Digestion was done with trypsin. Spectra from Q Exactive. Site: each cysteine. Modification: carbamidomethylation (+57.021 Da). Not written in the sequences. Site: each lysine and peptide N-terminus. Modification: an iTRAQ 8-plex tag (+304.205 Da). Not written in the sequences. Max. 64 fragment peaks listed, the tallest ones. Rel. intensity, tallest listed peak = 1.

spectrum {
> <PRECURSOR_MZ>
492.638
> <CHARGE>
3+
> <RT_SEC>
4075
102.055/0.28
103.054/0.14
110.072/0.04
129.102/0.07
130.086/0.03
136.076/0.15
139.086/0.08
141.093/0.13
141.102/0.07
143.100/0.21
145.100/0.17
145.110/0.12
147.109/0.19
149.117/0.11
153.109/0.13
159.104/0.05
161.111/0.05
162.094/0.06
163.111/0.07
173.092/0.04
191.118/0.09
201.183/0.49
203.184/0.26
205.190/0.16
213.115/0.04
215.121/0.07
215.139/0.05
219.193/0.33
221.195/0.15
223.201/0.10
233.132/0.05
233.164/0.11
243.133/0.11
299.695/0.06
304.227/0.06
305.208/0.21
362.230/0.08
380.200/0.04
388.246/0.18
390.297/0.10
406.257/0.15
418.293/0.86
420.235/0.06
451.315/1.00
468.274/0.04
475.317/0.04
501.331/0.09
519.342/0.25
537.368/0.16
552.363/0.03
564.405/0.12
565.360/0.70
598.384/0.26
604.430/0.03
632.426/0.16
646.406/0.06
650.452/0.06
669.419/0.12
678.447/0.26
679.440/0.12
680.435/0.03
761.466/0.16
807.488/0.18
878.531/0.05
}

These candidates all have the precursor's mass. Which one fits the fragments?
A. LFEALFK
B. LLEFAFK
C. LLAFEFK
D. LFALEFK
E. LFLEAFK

E, LFLEAFK.

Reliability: 0.99
Interpreted peaks: y(1) at 451.315, y(2) at 598.384, y(2)^2 at 299.695, y(3) at 669.419, b(1) at 418.293, b(2) at 565.360, b(3) at 678.447, b(4) at 807.488, b(5) at 878.531, a(1) at 390.297, a(2) at 537.368, a(3) at 650.452, immonium E at 102.055, tag ion at 305.208